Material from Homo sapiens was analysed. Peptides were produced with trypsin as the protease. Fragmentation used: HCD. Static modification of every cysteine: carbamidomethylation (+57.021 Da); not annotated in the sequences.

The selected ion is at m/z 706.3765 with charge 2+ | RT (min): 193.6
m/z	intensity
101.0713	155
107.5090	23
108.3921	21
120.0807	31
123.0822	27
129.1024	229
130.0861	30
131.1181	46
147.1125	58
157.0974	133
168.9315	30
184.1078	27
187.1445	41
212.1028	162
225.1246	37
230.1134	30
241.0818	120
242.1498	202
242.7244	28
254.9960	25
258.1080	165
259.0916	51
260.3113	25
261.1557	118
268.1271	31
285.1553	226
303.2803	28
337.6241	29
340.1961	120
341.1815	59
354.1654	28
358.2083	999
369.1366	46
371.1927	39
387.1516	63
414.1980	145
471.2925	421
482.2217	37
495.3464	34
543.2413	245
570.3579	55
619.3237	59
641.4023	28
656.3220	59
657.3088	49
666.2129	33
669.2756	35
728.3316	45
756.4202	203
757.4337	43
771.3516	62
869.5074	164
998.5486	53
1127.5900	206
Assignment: [Carbamyl]-LQEEIDAVLPNK 0.99
PTMs: carbamylation on the N-terminus
Elemental formula: C61H102N16O22
Theoretical neutral mass: 1410.7355 Da
Intensity explained: 82%
Measured neutral mass: 1410.738 Da
Stretches of unproven order: none
Ions assigned: 101.0713 is Q immonium, 129.1024 is a1, 130.0861 is y1-NH3, 147.1125 is y1, 157.0974 is b1, 184.1078 is int. PN-CO, 212.1028 is int. PN, 230.1134 is int. QE-CO, 241.0818 is int. EE-H2O, 258.1080 is int. QE, 259.0916 is int. EE, 261.1557 is y2, 268.1271 is b2-NH3, 285.1553 is b2, 340.1961 is y3-H2O, 341.1815 is y3-NH3, 358.2083 is y3, 387.1516 is int. QEE, 414.1980 is b3, 471.2925 is y4, 543.2413 is b4, 570.3579 is y5, 619.3237 is y11-H2O^2, 641.4023 is y6, 656.3220 is b5, 756.4202 is y7, 771.3516 is b6, 869.5074 is y8, 998.5486 is y9, 1127.5900 is y10